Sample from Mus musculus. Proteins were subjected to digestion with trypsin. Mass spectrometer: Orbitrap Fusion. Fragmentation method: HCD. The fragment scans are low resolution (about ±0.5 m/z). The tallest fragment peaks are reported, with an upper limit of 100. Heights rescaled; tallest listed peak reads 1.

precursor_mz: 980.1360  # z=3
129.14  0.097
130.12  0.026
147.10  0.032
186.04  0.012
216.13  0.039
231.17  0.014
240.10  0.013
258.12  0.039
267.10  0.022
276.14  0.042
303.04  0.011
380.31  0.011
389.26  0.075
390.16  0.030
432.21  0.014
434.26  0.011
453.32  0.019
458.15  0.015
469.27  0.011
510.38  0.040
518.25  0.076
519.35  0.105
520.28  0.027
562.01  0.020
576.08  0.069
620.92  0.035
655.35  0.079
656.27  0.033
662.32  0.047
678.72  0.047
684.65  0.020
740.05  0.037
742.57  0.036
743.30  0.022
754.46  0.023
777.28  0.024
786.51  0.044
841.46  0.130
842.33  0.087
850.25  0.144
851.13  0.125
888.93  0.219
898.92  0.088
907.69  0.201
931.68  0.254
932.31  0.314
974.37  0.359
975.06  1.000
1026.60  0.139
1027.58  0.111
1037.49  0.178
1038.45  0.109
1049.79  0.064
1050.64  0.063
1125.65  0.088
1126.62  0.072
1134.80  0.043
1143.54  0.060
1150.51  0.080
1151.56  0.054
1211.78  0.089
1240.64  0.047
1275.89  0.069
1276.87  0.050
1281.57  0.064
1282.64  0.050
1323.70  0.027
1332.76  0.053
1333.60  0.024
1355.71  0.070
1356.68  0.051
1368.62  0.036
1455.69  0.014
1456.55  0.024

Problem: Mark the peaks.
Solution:
- 147.10: y1 +K
- 389.26: y3 +LE
- 518.25: y4 +E
- 655.35: y5 +H
- 754.46: y6 +V
- 841.46: y7 +S
- 1026.60: y9 +GK
- 1125.65: y10 +V
- 1240.64: y11 +D
- 620.92: y11^2
- 1355.71: y12 +D
- 742.57: y13^2 +K
- 432.21: b3 +QFR
- 662.32: b5 +TE
- 1037.49: b8 +MED
- 519.35: b8^2
- 1150.51: b9 +L
- 1281.57: b10 +M
- 1368.62: b11 +S
- 1455.69: b12 +S
- 850.25: b14^2 +KD
- 907.69: b15^2 +D
- 129.14: y1-H2O
- 931.68: b24^3 or y24-H2O^3
- 974.37: prec-H2O^3
- 656.27: y5+i
- 842.33: y7+i
- 1027.58: y9+i
- 1038.45: b8+i
- 1126.62: y10+i
- 1151.56: b9+i
- 1282.64: b10+i
- 1356.68: y12+i

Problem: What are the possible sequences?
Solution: QFRTEMEDLMSSKDDVGKSVHELEK
Assignment confidence: 0.99

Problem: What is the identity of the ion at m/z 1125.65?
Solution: The peak at m/z 1125.65 is the ion y10, which here means the last 10 residues (VGKSVHELEK), charge 1+.

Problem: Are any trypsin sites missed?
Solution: missed=3; after R3, K13 and K18.

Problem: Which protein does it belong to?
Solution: Myosin-9 (Myh9, Q8VDD5), residues 1501 to 1525.

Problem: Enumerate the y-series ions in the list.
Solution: y1, y3, y4, y5, y6, y7, y9, y10, y11, y12 and y13.